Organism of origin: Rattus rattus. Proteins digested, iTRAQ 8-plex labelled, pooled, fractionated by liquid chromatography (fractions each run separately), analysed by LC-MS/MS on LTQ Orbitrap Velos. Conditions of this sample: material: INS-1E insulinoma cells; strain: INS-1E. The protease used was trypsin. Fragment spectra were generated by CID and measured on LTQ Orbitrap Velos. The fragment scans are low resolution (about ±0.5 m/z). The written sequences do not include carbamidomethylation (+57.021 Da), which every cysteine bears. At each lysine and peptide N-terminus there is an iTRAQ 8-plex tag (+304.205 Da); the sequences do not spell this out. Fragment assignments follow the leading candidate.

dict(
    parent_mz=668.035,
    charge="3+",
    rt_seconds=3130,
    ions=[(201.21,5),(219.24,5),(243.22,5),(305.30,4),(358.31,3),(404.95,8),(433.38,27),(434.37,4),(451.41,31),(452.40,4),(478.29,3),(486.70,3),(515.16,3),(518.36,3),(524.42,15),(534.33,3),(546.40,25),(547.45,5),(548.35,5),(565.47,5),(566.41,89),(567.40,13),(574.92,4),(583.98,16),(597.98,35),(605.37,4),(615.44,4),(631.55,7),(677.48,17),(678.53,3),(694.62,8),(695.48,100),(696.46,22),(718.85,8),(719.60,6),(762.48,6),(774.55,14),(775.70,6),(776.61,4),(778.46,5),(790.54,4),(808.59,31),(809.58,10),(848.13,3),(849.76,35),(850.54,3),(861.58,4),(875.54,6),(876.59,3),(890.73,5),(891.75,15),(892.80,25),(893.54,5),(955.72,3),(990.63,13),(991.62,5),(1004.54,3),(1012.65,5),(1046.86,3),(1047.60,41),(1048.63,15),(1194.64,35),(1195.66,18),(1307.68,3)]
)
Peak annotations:
y1 451.41
y2 566.41
y3 695.48
y4 808.59
y4(2+) 404.95
y5 955.72
y6 1012.65
b1 433.38
b2 546.40
b4 774.55
b5 861.58
b6 990.63
b7 1047.60
b7(2+) 524.42
b8 1194.64
b8(2+) 597.98
b9 1307.68
b10(2+) 718.85
y3-H2O 677.48
y4-H2O 790.54
a2 518.36
a3 631.55
y1 isotope 452.40
b2 isotope 547.45
y2 isotope 567.40
y3 isotope 696.46
b4 isotope 775.70
y4 isotope 809.58
b6 isotope 991.62
b7 isotope 1048.63
b8 isotope 1195.66
Proposed peptide: QLLDSEGFLEDK [99%]
Modifications: only the fixed ones; Calculated mass: 2001.0880 Da; Share of listed intensity explained: 74%; Bonds covered: 10 of 11; Precursor neutral mass: 2001.083 Da